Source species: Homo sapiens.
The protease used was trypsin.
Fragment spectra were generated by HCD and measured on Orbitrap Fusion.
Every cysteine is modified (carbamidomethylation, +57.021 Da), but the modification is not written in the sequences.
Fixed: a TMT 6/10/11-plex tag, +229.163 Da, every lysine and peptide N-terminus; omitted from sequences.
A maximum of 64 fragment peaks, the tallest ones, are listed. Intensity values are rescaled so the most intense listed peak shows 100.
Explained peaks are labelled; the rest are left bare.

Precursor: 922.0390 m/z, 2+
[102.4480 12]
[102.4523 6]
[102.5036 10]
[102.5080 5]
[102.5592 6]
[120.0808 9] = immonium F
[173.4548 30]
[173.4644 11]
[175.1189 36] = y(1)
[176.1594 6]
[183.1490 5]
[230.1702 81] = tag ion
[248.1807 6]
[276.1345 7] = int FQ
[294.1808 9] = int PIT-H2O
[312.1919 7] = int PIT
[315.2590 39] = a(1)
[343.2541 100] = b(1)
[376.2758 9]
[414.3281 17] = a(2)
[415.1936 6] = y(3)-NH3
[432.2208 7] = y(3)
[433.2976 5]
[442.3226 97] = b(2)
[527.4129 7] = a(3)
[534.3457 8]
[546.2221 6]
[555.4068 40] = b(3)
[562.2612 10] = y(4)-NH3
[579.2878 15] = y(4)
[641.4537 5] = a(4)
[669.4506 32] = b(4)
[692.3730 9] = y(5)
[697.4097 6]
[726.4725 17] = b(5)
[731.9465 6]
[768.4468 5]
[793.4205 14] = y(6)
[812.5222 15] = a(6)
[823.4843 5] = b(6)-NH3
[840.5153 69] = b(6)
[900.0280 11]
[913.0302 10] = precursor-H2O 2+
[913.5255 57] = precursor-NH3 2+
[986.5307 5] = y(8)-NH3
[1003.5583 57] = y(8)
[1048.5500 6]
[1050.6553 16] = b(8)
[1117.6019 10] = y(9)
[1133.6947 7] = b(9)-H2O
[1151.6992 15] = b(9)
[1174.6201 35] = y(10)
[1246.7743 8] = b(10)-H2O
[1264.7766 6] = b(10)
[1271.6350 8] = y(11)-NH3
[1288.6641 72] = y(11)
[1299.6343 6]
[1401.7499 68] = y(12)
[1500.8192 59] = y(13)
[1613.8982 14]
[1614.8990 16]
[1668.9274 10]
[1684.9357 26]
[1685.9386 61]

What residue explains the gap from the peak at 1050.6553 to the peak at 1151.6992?
The gap amounts to 101.0439; the matching residue is threonine (T) at residue mass 101.0477.

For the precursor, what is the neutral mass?
1842.063 Da = 2 × (m/z − 1.00728).

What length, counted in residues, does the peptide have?
14 residues long.

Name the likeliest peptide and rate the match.
LVINGNPITIFQER
Confidence in the match: 99%

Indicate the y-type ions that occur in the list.
y1, y3, y4, y5, y6, y8, y9, y10, y11, y12 and y13.

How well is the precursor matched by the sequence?
Theoretical m/z 922.0356; mass error +3.7 ppm.